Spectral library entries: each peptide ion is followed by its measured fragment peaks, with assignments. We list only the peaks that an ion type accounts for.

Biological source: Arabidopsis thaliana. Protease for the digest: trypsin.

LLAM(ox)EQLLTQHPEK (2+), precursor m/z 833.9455
> 147.11 85 y1
> 199.18 463 a2
> 219.08 156 int AM(ox)
> 227.10 115 int PE
> 227.18 470 b2
> 276.15 80 y2
> 277.08 134 int M(ox)E
> 298.21 298 b3
> 332.16 85 int LAM(ox)
> 348.12 147 int AM(ox)E
> 353.18 43 int EQL-H2O
> 355.20 24 y3-H2O
> 367.17 129 int TQH
> 371.19 49 int EQL
> 373.21 997 y3
> 381.25 44 b4-CH4SO
> 405.14 103 int M(ox)EQ
> 445.25 165 b4
> 461.21 87 int LAM(ox)E
> 476.18 97 int AM(ox)EQ
> 480.26 99 int LTQH
> 492.26 198 y4-H2O
> 510.26 336 y4
> 518.23 57 int M(ox)EQL
> 546.30 48 a5
> 556.28 25 b5-H2O
> 574.29 83 b5
> 603.31 62 y10-NH3 2+
> 611.82 63 y10 2+
> 620.32 55 y5-H2O
> 621.30 92 y5-NH3
> 653.34 118 y11-CH4SO 2+
> 674.35 54 a6
> 685.34 283 y11 2+
> 688.86 378 y12-CH4SO 2+
> 702.35 252 b6
> 720.86 596 y12 2+
> 739.37 999 y6
> 745.40 73 y13-CH4SO 2+
> 777.40 164 y13 2+
> 787.44 43 a7
> 801.94 625 precursor-CH4SO 2+
> 815.43 265 b7
> 852.46 892 y7
> 864.52 26 b8-CH4SO
> 928.52 61 b8
> 947.53 50 y8-H2O
> 965.54 773 y8
> 1076.58 269 y9-NH3
> 1093.60 524 y9
> 1157.63 25 b10
> 1222.64 780 y10
> 1230.67 77 b11-CH4SO
> 1294.67 202 b11
> 1305.68 204 y11-CH4SO
> 1369.67 227 y11
> 1376.72 296 y12-CH4SO
> 1423.69 21 y12-NH3
> 1440.71 410 y12
Match confidence: 99%